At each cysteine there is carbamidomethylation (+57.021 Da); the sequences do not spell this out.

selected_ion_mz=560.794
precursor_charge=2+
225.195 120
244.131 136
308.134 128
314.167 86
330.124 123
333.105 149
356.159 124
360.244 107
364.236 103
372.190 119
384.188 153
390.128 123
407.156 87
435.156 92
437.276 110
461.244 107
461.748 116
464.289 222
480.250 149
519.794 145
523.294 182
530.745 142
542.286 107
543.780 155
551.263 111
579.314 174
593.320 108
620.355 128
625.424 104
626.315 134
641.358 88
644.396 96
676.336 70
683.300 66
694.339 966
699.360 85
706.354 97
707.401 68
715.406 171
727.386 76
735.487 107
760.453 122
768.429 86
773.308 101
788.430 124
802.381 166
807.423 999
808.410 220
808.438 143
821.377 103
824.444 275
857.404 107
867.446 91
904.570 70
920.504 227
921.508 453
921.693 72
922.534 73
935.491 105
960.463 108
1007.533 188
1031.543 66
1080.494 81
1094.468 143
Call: AELLDDGFLK (99%)
Explained intensity: 30% | Bond coverage: 5 of 9 | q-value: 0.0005 | Protein: Collagen alpha-1(VI) chain (Col6a1, Q04857) | Protein positions: 791-800 | Taxon: Mus musculus | Peptide ends: one end was not made by the enzyme
What each peak is:
- b3, 314.167
- y4, 464.289
- b5, 542.286
- y5, 579.314
- y6-H2O, 676.336
- y6, 694.339
- y7, 807.423
- y8, 920.504
- y9-H2O, 1031.543

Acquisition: Source species: Mus musculus. Sample conditions: material: sperm from caudal epididymis; time: 8 weeks old; multiplexed genotypes: Tmem232 knockout and wild type. Proteolysis: trypsin. Instrument = timsTOF Pro. Fragments with a clear isotope pattern were recalculated as singly charged ions.